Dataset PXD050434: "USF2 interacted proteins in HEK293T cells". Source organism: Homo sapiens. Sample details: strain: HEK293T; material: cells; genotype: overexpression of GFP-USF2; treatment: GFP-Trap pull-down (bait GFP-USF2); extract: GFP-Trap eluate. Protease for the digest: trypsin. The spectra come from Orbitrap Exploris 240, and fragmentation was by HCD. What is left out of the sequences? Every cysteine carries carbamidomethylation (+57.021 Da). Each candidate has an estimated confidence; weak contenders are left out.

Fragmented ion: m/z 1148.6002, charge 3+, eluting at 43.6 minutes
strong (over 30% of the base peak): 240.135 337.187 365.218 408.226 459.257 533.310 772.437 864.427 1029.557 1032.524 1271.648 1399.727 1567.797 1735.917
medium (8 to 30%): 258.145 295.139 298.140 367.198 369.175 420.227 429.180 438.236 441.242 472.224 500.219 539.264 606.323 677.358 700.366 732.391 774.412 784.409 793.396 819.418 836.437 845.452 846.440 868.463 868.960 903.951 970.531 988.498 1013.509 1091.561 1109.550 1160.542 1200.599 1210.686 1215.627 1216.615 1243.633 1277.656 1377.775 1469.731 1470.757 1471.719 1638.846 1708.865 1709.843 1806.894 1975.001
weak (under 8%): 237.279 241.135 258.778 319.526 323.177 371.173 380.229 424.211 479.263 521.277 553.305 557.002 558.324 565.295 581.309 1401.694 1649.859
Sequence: MPEAAPPVAPAPAAPTPAAPAPAPSWPLSSSVPSQK
Probability: 99%
Elemental formula: C157H243N39O46S
Calculated mass: 3442.7595 Da
Cleavages seen: 20 of 35
Precursor neutral mass: 3442.779 Da
Order not shown by the fragments: M1-A4, P6-V8, P10-A11, P12-A13, P15-T16, P17-A19, P24-S25, P27-L28, P33-K36
Fragment ions: 240.135 = int. AAP | 258.145 = y2-NH3 | 298.140 = int. PEA | 323.177 = y6++ | 337.187 = int. AAPP | 365.218 = int. APPV | 367.198 = int. APTP | 369.175 = int. PEAA | 371.173 = int. PSW | 408.226 = int. PAPAA | 429.180 = b4 | 438.236 = int. PAAPT | 441.242 = y4-H2O | 459.257 = y4 | 472.224 = a5 | 500.219 = b5 | 533.310 = int. PPVAPA | 539.264 = int. PAPSW | 558.324 = y5 | 581.309 = int. PSWPL | 700.366 = y13++ | 732.391 = y7 | 784.409 = y15++ | 793.396 = b8 | 819.418 = y8 | 836.437 = a9 | 864.427 = b9 | 868.463 = y17++ | 868.960 = y17++ 13C | 1029.557 = y10 | 1032.524 = b11 | 1200.599 = b13 | 1215.627 = y11 | 1271.648 = b14 | 1399.727 = y13 | 1469.731 = b16 | 1470.757 = y14 | 1567.797 = y15 | 1638.846 = y16 | 1708.865 = b19 | 1735.917 = y17 | 1975.001 = y20